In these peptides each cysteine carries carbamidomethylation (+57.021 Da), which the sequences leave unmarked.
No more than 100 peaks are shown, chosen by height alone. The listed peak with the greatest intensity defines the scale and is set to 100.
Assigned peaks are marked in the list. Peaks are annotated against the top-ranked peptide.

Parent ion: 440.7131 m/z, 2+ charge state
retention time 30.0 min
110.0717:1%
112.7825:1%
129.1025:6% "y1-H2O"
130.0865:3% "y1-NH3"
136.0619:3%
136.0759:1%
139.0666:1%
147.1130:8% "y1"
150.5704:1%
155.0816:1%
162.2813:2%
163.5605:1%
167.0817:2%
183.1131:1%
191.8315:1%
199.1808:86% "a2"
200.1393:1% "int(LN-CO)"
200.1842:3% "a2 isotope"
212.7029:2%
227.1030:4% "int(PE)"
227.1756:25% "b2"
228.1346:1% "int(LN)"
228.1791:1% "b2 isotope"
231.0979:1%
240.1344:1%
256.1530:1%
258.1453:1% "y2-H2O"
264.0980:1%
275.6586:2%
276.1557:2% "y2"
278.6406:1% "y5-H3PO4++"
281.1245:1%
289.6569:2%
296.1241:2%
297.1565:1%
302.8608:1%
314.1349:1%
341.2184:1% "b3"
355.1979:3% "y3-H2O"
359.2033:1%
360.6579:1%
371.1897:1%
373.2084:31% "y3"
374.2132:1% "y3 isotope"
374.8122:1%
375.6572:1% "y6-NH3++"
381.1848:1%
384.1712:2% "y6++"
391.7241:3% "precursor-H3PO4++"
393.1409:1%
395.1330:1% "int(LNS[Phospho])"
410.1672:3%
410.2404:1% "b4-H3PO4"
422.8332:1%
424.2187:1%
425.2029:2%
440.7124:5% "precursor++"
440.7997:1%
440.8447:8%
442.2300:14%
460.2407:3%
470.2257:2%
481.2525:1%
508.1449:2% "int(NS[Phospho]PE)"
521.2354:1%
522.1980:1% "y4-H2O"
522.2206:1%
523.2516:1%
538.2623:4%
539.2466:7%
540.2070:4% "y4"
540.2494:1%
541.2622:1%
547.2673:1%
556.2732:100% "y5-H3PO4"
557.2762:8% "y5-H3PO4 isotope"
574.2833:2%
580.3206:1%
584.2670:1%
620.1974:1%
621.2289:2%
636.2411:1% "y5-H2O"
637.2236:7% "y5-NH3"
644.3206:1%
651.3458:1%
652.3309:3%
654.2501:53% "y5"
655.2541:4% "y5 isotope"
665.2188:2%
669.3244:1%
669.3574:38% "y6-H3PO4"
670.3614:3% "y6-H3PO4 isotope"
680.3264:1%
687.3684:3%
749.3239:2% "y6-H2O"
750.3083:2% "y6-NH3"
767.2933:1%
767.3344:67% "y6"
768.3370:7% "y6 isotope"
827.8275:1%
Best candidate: ILNS[Phospho]PEK (99%)
Calculated monoisotopic mass: 879.4103 Da
Precursor error: +1.5 ppm
Intensity explained: 82%
Cleavages seen: 6 of 6
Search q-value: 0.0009
Precursor neutral mass: 879.412 Da
Cleavage: one end was not made by the enzyme
Residues the ladder does not order: none

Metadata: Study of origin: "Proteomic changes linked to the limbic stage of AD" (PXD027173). Taxon: Homo sapiens. Sample details: material: brain tissue, entorhinal cortex; clinical group: Alzheimer's disease (Braak stage III-IV); extract: Fe(III)-IMAC phosphopeptide enrichment. Proteolysis was carried out with trypsin. Precursors were fragmented using HCD; instrument: Q Exactive HF.